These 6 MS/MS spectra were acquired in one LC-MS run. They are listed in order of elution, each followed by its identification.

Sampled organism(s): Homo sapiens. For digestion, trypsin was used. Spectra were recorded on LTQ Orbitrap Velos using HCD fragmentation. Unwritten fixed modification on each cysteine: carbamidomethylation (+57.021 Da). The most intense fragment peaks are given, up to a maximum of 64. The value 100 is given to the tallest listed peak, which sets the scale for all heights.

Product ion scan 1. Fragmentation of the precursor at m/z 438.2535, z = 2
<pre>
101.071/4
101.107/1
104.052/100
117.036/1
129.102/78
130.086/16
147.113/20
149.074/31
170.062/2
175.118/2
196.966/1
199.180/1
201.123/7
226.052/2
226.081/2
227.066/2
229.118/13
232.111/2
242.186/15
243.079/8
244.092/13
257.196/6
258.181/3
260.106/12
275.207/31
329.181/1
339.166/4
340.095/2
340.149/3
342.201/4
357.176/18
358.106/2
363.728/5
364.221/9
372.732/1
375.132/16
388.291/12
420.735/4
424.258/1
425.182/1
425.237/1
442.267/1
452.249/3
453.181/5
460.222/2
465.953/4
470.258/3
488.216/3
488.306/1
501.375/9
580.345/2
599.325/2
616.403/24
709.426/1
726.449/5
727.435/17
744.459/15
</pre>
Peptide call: MQDLLKK
ID confidence: high
Also possible: nothing close
Elemental formula: C38H70N10O11S
Intensity explained: 85%
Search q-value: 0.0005
Protein match: Caspase-7 (CASP7, P55210)
What each peak is: 104.052 [M immonium]; 129.102 [y1-H2O]; 275.207 [y2]; 616.403 [y5]; 147.113 [y1]; 357.176 [QDL internal]; 727.435 [y6-NH3]; 130.086 [y1-NH3]; 375.132 [b3]; 744.459 [y6]; 242.186 [LK internal]; 244.092 [QD internal]; 229.118 [DL internal]; 388.291 [y3]; 260.106 [b2]; 364.221 [y6-NH3 2+]; 501.375 [y4]; 243.079 [b2-NH3]; 201.123 [DL-CO internal]; 257.196 [y2-H2O]; 363.728 [y6-H2O 2+]; 726.449 [y6-H2O]; 101.071 [Q immonium]; 342.201 [DLL internal]; 470.258 [QDLL internal]; 258.181 [y2-NH3]; 488.216 [b4]; 358.106 [b3-NH3]; 460.222 [a4]; 232.111 [a2]; 101.107 [K immonium]; 372.732 [y6 2+]

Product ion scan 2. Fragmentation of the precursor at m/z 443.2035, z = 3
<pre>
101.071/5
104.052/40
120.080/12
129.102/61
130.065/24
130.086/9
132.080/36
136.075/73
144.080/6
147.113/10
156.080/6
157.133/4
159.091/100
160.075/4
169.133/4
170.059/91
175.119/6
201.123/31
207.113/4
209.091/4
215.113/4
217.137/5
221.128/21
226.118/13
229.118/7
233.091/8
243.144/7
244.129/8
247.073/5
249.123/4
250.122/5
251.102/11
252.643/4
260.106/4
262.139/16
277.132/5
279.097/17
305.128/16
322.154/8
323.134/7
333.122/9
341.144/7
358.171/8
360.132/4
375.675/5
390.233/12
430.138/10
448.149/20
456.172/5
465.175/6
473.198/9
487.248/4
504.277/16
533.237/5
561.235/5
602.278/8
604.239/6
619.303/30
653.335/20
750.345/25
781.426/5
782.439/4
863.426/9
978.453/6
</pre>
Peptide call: WYDLMDNKDK
ID confidence: high
Also possible: nothing close
Elemental formula: C59H86N14O19S
Intensity explained: 58%
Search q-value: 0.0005
Protein match: Extended synaptotagmin-1 (ESYT1, Q9BSJ8)
What each peak is: 159.091 [W immonium]; 136.075 [Y immonium]; 129.102 [y1-H2O]; 104.052 [M immonium]; 201.123 [DL-CO internal]; 619.303 [y5]; 750.345 [y6]; 279.097 [YD internal]; 262.139 [y2]; 504.277 [y4]; 390.233 [y3]; 251.102 [YD-CO internal]; 147.113 [y1]; 130.086 [y1-NH3]; 863.426 [y7]; 473.198 [DNKD internal]; 602.278 [y5-NH3]; 358.171 [DNK internal]; 322.154 [a2]; 244.129 [y2-H2O]; 243.144 [NK internal]; 229.118 [DL internal]; 465.175 [b3]; 978.453 [y8]; 375.675 [y6 2+]; 247.073 [MD internal]; 487.248 [y4-NH3]; 252.643 [y4 2+]

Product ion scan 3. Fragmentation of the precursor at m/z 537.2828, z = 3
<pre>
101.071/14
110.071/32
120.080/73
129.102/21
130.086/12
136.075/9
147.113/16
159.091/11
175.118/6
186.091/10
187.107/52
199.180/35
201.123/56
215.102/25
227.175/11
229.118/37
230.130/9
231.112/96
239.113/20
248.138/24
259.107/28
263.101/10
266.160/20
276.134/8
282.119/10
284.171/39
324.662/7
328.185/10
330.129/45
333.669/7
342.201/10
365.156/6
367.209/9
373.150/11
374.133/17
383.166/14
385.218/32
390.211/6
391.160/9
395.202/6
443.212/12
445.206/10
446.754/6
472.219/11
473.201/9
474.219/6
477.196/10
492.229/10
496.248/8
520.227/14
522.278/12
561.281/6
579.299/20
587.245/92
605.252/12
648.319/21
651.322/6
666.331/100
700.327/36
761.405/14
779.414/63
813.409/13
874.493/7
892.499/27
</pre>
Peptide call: QFDVDILISGHTHK
ID confidence: high
Also possible: nothing close
Elemental formula: C72H112N20O22
Intensity explained: 85%
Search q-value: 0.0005
Protein match: Vacuolar protein sorting-associated protein 29 (VPS29, Q9UBQ0)
What each peak is: 666.331 [y6]; 587.245 [b5-H2O]; 120.080 [F immonium]; 779.414 [y7]; 201.123 [IS internal]; 187.107 [DV-CO internal]; 330.129 [DVD internal]; 284.171 [y2]; 229.118 [DI internal]; 700.327 [b6-H2O]; 199.180 [IL-CO internal]; 385.218 [y3]; 110.071 [H immonium]; 259.107 [b2-NH3]; 892.499 [y8]; 215.102 [DV internal]; 248.138 [a2]; 648.319 [y6-H2O]; 129.102 [y1-H2O]; 579.299 [y5]; 239.113 [HT internal]; 266.160 [y2-H2O]; 374.133 [b3-NH3]; 147.113 [y1]; 761.405 [y7-H2O]; 101.071 [a1]; 383.166 [SGHT internal]; 813.409 [b7-H2O]; 443.212 [DVDI internal]; 130.086 [y1-NH3]; 605.252 [b5]; 522.278 [y4]; 472.219 [b4-H2O]; 227.175 [IL internal]; 373.150 [b3-H2O]; 342.201 [DIL internal]; 263.101 [FD internal]; 328.185 [VDI internal]; 477.196 [FDVD internal]; 282.119 [SGH internal]; 391.160 [b3]; 367.209 [y3-H2O]; 473.201 [b4-NH3]; 276.134 [b2]; 333.669 [y6 2+]; 874.493 [y8-H2O]; 324.662 [y6-H2O 2+]; 446.754 [y8 2+]; 390.211 [y7 2+]; 395.202 [ISGH internal]

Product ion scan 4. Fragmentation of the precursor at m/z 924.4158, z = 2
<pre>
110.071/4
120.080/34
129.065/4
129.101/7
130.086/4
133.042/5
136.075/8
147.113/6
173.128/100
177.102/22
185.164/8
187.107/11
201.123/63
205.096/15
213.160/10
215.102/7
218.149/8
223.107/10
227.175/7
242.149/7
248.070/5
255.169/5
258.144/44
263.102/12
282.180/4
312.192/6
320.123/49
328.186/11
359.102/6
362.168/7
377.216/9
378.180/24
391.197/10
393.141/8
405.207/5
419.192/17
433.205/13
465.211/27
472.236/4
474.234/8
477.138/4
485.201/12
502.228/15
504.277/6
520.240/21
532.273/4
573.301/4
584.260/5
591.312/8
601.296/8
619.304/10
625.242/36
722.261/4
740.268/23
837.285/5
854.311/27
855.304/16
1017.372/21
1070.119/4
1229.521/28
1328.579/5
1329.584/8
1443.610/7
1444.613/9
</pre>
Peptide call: SLGFDVIVYNDCSCAK
ID confidence: high
Also possible: nothing close
Elemental formula: C79H122N20O27S2
Intensity explained: 86%
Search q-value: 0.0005
Protein match: Caspase-7 (CASP7, P55210)
What each peak is: 173.128 [a2]; 201.123 [b2]; 320.123 [GFD internal]; 258.144 [b3]; 625.242 [y5]; 120.080 [F immonium]; 1229.521 [y10]; 465.211 [y4]; 854.311 [y7]; 378.180 [y3]; 740.268 [y6]; 177.102 [GF-CO internal]; 1017.372 [y8]; 520.240 [b5]; 419.192 [GFDV internal]; 205.096 [GF internal]; 502.228 [b5-H2O]; 433.205 [LGFD internal]; 263.102 [FD internal]; 328.186 [DVI internal]; 187.107 [DV-CO internal]; 619.304 [b6]; 213.160 [VI internal]; 377.216 [a4]; 1444.613 [y12 isotope]; 591.312 [a6]; 136.075 [Y immonium]; 218.149 [y2]; 185.164 [VI-CO internal]; 601.296 [b6-H2O]; 393.141 [YND internal]; 1329.584 [y11 isotope]; 1443.610 [y12]; 362.168 [FDV internal]; 129.101 [y1-H2O]; 215.102 [DV internal]; 147.113 [y1]; 837.285 [y7-NH3]; 1328.579 [y11]; 248.070 [CS internal]; 405.207 [b4]; 133.042 [C(cam) immonium]; 477.138 [NDCS internal]; 130.086 [y1-NH3]; 722.261 [y6-H2O]

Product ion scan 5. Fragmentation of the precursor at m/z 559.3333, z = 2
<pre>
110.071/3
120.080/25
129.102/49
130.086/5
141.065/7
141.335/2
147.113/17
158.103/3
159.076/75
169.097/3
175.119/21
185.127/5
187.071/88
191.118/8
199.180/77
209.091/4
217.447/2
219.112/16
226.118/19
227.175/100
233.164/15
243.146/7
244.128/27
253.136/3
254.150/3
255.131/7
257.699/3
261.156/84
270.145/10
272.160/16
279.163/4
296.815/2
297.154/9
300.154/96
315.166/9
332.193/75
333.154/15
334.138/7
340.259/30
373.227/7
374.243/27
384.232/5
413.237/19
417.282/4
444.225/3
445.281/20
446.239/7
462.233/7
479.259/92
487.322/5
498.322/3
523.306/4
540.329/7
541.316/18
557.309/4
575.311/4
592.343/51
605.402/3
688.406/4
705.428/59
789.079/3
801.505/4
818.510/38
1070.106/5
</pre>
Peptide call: DAIILIFANK
ID confidence: high
Also possible: nothing close
Elemental formula: C53H88N12O14
Intensity explained: 85%
What each peak is: 227.175 [II internal]; 300.154 [b3]; 479.259 [y4]; 187.071 [b2]; 261.156 [y2]; 199.180 [II-CO internal]; 332.193 [y3]; 159.076 [a2]; 705.428 [y6]; 592.343 [y5]; 129.102 [y1-H2O]; 818.510 [y7]; 340.259 [IIL internal]; 244.128 [y2-NH3]; 374.243 [LIF internal]; 120.080 [F immonium]; 445.281 [LIFA internal]; 413.237 [b4]; 147.113 [y1]; 219.112 [FA internal]; 272.160 [a3]; 333.154 [FAN internal]; 315.166 [y3-NH3]; 191.118 [FA-CO internal]; 462.233 [y4-NH3]; 446.239 [IFAN internal]; 243.146 [y2-H2O]; 130.086 [y1-NH3]; 185.127 [AI internal]; 688.406 [y6-NH3]; 575.311 [y5-NH3]

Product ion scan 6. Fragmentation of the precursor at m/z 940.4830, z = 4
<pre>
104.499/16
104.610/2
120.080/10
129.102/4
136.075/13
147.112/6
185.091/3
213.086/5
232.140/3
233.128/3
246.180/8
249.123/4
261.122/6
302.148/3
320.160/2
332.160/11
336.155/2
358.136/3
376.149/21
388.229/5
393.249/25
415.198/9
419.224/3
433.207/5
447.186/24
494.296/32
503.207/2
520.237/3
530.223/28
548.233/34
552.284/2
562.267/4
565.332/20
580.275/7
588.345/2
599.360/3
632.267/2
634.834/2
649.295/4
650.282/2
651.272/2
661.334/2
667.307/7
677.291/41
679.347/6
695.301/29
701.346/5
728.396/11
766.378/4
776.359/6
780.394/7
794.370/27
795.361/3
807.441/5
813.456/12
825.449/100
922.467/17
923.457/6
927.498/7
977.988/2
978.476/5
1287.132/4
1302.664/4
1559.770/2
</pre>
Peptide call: RLNSKPQDLTDAYGPPSNFLEIDIFNPQTVGVGR
ID confidence: fairly high
Also possible: nothing close
Elemental formula: C167H260N46O53
Intensity explained: 15%
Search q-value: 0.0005
Protein match: Sorting nexin-12 (SNX12, Q9UMY4)
What each peak is: 922.467 [b8-NH3]; 136.075 [Y immonium]; 813.456 [y8]; 120.080 [F immonium]; 780.394 [b14 2+]; 927.498 [y9]; 388.229 [y4]; 807.441 [b7-NH3]; 701.346 [b19 3+]; 1302.664 [y12]; 599.360 [b5]; 232.140 [y2]; 977.988 [b18 2+]; 588.345 [y6]; 634.834 [b11 2+]; 1559.770 [b14]